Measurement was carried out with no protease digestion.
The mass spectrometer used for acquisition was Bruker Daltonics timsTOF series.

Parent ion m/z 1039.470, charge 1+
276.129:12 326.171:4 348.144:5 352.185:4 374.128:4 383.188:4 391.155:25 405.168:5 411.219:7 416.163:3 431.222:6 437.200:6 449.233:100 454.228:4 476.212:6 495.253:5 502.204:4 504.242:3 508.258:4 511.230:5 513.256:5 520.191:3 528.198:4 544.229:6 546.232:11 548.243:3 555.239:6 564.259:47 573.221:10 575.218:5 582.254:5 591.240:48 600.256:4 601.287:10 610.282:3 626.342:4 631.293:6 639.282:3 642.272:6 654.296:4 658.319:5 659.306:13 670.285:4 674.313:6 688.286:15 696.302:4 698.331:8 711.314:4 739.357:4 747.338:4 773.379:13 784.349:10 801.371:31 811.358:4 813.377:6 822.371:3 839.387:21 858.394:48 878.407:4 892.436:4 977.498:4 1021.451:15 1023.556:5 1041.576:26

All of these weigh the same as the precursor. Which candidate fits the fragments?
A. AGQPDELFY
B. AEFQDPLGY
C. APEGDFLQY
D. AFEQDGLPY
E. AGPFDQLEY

AEFQDPLGY, listed as B. Matched b and y ion counts: 2 for A, 10 for B, 1 for C, 6 for D and 1 for E.

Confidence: confident
Labelled peaks: {"internal FQ": 276.13, "internal DPL": 326.17, "b3": 348.14, "y3": 352.19, "internal DPLG": 383.19, "internal FQD": 391.16, "internal EFQ": 405.17, "y4-H2O": 431.22, "y4": 449.23, "internal QDPL": 454.23, "b4": 476.21, "y5": 564.26, "b5-H2O": 573.22, "b5": 591.24, "b6-H2O": 670.29, "y6-H2O": 674.31, "b6": 688.29, "a7": 773.38, "b7-NH3": 784.35, "b7": 801.37, "y7-NH3": 822.37, "y7": 839.39, "b8": 858.39, "prec-H2O": 1021.45}